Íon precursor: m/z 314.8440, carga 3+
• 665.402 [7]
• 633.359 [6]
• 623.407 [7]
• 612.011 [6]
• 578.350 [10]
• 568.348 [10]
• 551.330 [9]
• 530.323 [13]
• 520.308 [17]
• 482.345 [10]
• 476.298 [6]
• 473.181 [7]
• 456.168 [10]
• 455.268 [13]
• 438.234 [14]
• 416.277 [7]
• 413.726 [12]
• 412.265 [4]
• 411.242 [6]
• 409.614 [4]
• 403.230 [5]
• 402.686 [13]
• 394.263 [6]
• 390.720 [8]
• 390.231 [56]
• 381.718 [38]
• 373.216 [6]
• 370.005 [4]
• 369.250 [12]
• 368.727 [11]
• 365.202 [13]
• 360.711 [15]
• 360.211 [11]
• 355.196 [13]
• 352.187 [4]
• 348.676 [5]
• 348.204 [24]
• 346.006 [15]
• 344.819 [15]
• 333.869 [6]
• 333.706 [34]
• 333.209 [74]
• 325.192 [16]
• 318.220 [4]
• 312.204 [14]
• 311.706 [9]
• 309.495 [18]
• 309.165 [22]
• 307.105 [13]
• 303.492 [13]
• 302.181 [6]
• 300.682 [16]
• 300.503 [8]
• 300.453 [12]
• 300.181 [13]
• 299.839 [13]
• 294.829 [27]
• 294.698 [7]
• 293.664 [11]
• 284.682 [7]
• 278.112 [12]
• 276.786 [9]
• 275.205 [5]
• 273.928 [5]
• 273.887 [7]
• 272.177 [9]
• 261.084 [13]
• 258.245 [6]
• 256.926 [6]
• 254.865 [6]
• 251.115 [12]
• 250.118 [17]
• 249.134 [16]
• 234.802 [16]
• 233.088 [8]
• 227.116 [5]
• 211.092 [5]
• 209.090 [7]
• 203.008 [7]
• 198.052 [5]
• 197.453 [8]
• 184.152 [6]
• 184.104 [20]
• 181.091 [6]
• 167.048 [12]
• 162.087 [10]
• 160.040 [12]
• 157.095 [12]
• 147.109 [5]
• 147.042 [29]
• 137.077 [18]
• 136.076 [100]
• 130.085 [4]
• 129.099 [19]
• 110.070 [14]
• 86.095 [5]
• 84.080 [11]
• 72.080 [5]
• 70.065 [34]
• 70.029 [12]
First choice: YNPIHK[+43.0058]K, probability 50%; or YNPIHKK[+43.0058], probability 25%; or something unlisted, probability 25%
Same sequence; the site is what is uncertain.
Observed mass: 941.510 Da
Matched peaks under the best match:
- imm(P), 70.065
- imm(K-NH3), 84.080
- imm(L/I), 86.095
- imm(H), 110.070
- y(1)-NH3, 130.085
- imm(Y), 136.076
- a(2), 250.118
- b(2)-NH3, 261.084
- b(2), 278.112
- y(4)²⁺, 284.682
- precursor-NH3³⁺, 309.165
- y(5)²⁺, 333.209
- internal-PIH, 348.204
- y(6)-NH3²⁺, 381.718
- y(6)²⁺, 390.231
- y(3), 455.268
- y(4)-NH3, 551.330
- y(4), 568.348
- y(5), 665.402

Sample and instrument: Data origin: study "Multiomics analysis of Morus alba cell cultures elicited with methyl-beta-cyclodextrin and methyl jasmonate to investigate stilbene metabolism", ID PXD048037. Derived from Morus alba. Conditions of this sample: material: suspension culture cells; extract: total protein, phenol extraction, tryptic digest. Peptides were generated by digestion with trypsin. Run on 6550 iFunnel Q-TOF LC/MS, fragmented with CID.